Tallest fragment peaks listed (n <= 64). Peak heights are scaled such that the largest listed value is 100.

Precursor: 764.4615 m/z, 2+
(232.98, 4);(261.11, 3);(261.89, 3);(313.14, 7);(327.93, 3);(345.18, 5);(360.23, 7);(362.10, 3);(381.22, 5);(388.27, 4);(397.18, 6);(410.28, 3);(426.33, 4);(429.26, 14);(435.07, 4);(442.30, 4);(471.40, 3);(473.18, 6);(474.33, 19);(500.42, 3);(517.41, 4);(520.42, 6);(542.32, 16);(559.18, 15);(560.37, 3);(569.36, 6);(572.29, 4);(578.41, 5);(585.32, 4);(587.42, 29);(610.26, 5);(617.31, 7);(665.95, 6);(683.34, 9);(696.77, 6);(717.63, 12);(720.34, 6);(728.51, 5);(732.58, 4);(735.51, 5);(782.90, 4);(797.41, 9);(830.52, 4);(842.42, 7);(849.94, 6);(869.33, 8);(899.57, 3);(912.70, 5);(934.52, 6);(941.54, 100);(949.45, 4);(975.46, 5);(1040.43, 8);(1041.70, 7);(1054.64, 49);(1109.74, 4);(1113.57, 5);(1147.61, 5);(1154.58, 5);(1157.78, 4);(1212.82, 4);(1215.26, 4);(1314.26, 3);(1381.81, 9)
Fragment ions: b2 at 261.11 | y8++ at 471.40 | b5 at 474.33 | a6 at 559.18 | b6-H2O at 569.36 | b6 at 587.42 | b8 at 797.41 | y8 at 941.54 | y9 at 1054.64
Best candidate: FLAAAIPLWIVASR (confidence 0.90)
Chemical formula: C75H118N18O16; Intensity explained: 43%; Backbone bonds with an ion: 4 of 13; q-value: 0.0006; Measured neutral mass: 1526.908 Da; Order not fixed by the main ion series: F1-L2, P7-L8, W9-R14

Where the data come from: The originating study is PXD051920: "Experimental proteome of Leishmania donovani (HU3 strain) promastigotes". Sample: Leishmania donovani. The sample: strain: HU3; material: promastigote cells; time: mid-logarithmic growth phase; medium: RPMI with 10% fetal bovine serum and hemin. The peptides come from proteins digested with trypsin. Measurements were performed with LTQ Orbitrap Velos as the instrument. Fragments were measured at unit resolution, so match them within 0.5 m/z.